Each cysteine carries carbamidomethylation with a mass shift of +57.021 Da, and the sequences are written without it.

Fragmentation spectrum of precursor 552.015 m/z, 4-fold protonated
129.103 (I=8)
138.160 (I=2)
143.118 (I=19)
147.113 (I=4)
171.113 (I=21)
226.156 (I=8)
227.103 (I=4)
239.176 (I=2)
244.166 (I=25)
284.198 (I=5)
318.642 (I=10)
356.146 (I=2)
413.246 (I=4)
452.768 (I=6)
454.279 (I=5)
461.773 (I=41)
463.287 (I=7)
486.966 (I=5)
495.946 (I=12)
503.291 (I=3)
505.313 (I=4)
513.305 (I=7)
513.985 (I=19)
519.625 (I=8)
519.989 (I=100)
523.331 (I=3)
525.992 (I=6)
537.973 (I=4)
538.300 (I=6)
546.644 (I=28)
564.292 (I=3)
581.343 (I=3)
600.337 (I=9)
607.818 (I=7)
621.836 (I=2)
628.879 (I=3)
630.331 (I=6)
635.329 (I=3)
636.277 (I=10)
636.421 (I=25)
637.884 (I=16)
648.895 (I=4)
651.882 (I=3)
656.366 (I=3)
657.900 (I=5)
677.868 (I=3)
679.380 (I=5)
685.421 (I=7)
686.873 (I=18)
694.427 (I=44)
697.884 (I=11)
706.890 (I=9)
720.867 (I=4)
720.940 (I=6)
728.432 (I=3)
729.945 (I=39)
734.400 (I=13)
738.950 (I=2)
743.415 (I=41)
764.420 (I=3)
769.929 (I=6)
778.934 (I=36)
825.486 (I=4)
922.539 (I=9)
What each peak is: 129.103 [y1-18] | 147.113 [y1] | 318.642 [y6^2] | 519.989 [y19^4] | 538.300 [y6-98] | 607.818 [b11^2] | 636.277 [y6] | 656.366 [b6] | 720.867 [b13^2]
Rank 1: KLELDGEKETAPEEPGS[Phospho]PAK, more likely than not, 80% or KLELDGEKETAPEEPGS[Phospho]APK, less likely, 5%
Neutral mass: 2204.031 Da

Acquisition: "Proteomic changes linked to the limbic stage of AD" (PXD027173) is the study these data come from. Biological source: Homo sapiens. Sample details: material: brain tissue, perirhinal cortex; clinical group: Alzheimer's disease (Braak stage III-IV); extract: Fe(III)-IMAC phosphopeptide enrichment. Digestion protease: trypsin. MS/MS on Q Exactive HF, fragmentation by HCD.